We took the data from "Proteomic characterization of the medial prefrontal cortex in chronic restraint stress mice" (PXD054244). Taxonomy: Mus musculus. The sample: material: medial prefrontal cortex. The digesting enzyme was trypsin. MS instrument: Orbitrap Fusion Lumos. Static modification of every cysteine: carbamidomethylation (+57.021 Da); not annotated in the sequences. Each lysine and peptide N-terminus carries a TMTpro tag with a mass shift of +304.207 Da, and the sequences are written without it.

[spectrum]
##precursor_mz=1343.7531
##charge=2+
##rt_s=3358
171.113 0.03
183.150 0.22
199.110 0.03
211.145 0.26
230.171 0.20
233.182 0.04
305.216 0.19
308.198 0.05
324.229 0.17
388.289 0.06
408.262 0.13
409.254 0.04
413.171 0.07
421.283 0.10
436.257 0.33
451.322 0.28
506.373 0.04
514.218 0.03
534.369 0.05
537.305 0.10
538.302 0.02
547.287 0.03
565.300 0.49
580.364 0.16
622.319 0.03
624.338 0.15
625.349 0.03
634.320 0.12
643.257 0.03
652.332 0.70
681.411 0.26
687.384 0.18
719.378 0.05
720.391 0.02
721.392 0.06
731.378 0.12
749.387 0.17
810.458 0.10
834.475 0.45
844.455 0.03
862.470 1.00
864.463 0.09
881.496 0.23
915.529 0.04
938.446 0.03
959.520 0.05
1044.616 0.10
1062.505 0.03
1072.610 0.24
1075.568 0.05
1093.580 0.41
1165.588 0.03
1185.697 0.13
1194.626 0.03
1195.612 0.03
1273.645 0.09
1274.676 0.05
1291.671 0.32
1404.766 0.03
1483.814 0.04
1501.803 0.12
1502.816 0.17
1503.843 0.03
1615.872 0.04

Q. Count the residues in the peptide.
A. The peptide has 19 residues.

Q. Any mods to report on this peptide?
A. No, nothing to report.

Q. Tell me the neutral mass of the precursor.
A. Taking the proton mass 1.00728 off the m/z and then multiplying by 2 gives 2685.492 Da.

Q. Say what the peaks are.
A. y1 +K = 451.322; y2 +E = 580.364; y3 +T = 681.411; y4 +E = 810.458; y5 +A = 881.496; y7 +PD = 1093.580; y8 +T = 1194.626; y9 +P = 1291.671; y10 +L = 1404.766; y11 +P = 1501.803; b1 +M = 436.257; b2 +E = 565.300; b3 +S = 652.332; b4 +P = 749.387; b5 +I = 862.470; b6 +P = 959.520; b7 +I = 1072.610; b8 +L = 1185.697; y5-NH3 = 864.463; y7-H2O = 1075.568; y11-H2O = 1483.814; b2-H2O = 547.287; b3-H2O = 634.320; b4-H2O = 731.378; b5-H2O = 844.455; a1 = 408.262; a2 = 537.305; a3 = 624.338; a4 = 721.392; a5 = 834.475; a7 = 1044.616; internal-PT-CO = 171.113; internal-PI-CO = 183.150; internal-PT = 199.110; internal-PI = 211.145; internal-PIP = 308.198; internal-IPI = 324.229; internal-PDAE = 413.171; internal-PIPI = 421.283; internal-PDAET = 514.218; internal-PIPIL = 534.369; internal-PDAETE = 643.257; intact tag = 305.216; y11 M+1 = 1502.816

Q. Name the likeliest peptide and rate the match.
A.
1. MESPIPILPLPTPDAETEK, 99%

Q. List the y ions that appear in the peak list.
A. y1, y2, y3, y4, y5, y7, y8, y9, y10 and y11.

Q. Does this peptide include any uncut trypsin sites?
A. Missed sites: 0.

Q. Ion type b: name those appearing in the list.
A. b1, b2, b3, b4, b5, b6, b7 and b8.